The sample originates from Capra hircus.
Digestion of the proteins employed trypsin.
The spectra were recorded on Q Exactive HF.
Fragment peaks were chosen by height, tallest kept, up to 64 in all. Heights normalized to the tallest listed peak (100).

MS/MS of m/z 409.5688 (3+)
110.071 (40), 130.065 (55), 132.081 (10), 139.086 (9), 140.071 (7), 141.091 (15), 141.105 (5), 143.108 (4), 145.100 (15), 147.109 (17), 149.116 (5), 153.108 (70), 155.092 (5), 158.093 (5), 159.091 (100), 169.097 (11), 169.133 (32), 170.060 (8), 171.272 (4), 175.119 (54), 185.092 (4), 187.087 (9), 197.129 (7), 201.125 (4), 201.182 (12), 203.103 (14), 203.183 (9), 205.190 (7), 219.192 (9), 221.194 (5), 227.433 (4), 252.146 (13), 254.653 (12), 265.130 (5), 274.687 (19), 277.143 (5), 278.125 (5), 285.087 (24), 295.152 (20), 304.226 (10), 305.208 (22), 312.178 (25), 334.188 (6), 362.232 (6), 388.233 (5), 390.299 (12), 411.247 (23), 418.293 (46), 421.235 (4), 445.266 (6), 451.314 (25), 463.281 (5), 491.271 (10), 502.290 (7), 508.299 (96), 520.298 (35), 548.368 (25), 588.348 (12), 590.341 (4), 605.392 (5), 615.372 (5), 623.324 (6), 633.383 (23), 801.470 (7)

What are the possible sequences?
[iTRAQ8plex]-IWDPVHR
Probability correct: 0.99

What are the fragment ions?
- 175.12: y(1)
- 312.18: y(2)
- 411.25: y(3)
- 508.30: y(4)
- 254.65: y(4)^2
- 623.32: y(5)
- 418.29: b(1)
- 158.09: y(1)-NH3
- 295.15: y(2)-NH3
- 491.27: y(4)-NH3
- 390.30: a(1)
- 169.13: internal-PV-CO
- 197.13: internal-PV
- 334.19: internal-PVH
- 110.07: H immonium
- 159.09: W immonium

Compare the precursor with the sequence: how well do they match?
Calc. m/z 409.5698, error -2.3 ppm.

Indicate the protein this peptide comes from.
Tripeptidyl-peptidase 2 (TPP2, A0A452ECQ2), residues 137 to 143 (shared; other genes: 6).

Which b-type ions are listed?
b1.

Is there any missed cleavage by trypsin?
No site was missed.